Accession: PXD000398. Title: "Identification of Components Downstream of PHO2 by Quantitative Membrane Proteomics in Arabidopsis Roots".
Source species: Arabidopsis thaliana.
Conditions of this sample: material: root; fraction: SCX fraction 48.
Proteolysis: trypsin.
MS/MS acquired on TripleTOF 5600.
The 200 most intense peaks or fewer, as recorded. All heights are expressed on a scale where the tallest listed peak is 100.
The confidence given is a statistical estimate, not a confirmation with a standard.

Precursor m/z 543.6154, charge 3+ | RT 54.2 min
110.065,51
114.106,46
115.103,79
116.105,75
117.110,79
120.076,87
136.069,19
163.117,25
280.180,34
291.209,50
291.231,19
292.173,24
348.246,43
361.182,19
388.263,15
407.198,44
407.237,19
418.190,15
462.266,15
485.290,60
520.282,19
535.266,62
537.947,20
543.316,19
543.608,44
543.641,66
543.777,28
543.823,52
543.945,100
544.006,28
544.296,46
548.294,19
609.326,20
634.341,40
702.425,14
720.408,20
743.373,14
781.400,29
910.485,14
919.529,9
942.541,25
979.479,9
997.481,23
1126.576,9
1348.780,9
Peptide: [iTRAQ4plex]-FDQVFESFHGK[iTRAQ4plex]
Match probability: 0.99
Modifications: an iTRAQ 4-plex tag on the N-terminus and an iTRAQ 4-plex tag on K11
Molecular formula: C71[13C]6H109N17[15N]2O20
Theoretical neutral mass: 1627.8238 Da
Precursor mass error: +0.3 ppm
Share of listed intensity explained: 41%
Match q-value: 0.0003
Measured neutral mass: 1627.824 Da
Residues the ladder does not order: E6-S7, H9-G10
Fragment assignments: 114.106 is tag reporter, 115.103 is tag reporter, 116.105 is tag reporter, 117.110 is tag reporter, 291.209 is y1, 292.173 is b1, 407.198 is b2, 485.290 is y3, 535.266 is b3, 537.947 is parent-NH3(3+), 634.341 is b4, 781.400 is b5, 979.479 is b7-H2O, 997.481 is b7